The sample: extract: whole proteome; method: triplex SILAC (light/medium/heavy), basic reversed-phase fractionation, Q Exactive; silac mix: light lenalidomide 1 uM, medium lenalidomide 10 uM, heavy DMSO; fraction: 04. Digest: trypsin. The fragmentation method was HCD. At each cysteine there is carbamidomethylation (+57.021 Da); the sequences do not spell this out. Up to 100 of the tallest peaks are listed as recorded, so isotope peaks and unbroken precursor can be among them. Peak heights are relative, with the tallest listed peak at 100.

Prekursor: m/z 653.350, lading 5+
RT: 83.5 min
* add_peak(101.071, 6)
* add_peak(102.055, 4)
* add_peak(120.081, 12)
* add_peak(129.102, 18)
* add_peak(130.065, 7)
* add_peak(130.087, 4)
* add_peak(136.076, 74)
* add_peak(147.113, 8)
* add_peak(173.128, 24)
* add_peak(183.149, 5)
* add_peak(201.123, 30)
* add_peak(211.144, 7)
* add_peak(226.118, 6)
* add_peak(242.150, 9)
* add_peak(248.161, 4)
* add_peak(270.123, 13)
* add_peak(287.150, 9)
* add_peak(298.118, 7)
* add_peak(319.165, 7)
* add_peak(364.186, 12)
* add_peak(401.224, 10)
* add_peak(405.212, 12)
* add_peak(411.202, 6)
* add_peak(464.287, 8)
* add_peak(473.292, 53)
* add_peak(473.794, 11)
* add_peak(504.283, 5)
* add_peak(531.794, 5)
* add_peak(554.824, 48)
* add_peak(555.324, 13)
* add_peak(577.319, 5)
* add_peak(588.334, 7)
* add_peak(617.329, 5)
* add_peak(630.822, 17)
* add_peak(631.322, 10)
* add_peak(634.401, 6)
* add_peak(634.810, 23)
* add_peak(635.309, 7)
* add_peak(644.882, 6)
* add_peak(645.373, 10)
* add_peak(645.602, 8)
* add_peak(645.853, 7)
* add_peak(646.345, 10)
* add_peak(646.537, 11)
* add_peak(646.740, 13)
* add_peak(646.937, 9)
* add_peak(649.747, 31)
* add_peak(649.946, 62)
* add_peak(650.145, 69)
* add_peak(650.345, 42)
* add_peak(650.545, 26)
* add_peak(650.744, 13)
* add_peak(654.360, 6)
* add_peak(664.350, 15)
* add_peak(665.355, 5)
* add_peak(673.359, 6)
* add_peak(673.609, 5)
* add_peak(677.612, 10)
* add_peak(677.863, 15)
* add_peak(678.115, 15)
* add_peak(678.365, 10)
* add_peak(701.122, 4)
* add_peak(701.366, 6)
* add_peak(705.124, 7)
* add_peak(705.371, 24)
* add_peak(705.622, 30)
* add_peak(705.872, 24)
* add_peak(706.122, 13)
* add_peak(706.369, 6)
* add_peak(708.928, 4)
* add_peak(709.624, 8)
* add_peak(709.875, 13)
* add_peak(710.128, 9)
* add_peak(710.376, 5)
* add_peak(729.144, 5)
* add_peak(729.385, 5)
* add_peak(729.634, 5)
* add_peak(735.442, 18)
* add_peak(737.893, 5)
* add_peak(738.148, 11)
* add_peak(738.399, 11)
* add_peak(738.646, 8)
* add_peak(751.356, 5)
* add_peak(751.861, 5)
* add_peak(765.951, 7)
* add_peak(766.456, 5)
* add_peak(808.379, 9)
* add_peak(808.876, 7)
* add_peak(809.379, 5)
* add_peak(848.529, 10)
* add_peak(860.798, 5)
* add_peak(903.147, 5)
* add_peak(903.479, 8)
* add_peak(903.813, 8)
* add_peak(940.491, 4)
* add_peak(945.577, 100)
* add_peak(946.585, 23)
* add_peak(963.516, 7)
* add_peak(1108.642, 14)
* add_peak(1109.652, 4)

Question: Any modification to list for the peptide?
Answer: No, there is none to report.

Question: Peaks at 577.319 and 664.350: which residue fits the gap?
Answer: The difference is 87.031, which corresponds to serine (S), residue mass 87.032.

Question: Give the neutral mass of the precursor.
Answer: The neutral mass is 3261.714 Da, from (m/z − 1.00728) × 5.

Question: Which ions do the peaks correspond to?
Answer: y1 +K at 147.113, y2 +T at 248.161, y5 +DLT at 577.319, y6 +S at 664.350, y9 +GNK at 963.516, y10++ +V at 531.794, y11++ +L at 588.334, y12++ +L at 644.882, y13++ +K at 708.928, y14++ +N at 765.951, y24+++ at 903.147, y1-H2O at 129.102, y1-NH3 at 130.087, y6-H2O at 646.345, b2-NH3 at 298.118, b3-NH3 at 411.202, b12-H2O++ at 751.356, b13-H2O++ at 808.379, a1 at 101.071, a2 at 287.150, precursor-H2O^5 at 649.747, precursor-NH3^5 at 649.946, imm. E at 102.055, imm. Y at 136.076, precursor-NH3^5 M+1 at 650.145, precursor-NH3^5 M+2 at 650.345, precursor-NH3^5 M+3 at 650.545, y6 M+1 at 665.355, b12-H2O++ M+1 at 751.861, y14++ M+1 at 766.456, b13-H2O++ M+1 at 808.876, b13-H2O++ M+2 at 809.379, y24+++ M+1 at 903.479, y24+++ M+2 at 903.813

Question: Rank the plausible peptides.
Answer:
  QWLQEIDRYASENVNKLLVGNKSDLTTK - almost certain

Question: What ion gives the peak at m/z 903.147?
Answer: The ion y24+++ gives the peak at m/z 903.147; it corresponds to the last 24 residues (EIDRYASENVNKLLVGNKSDLTTK), charge 3+.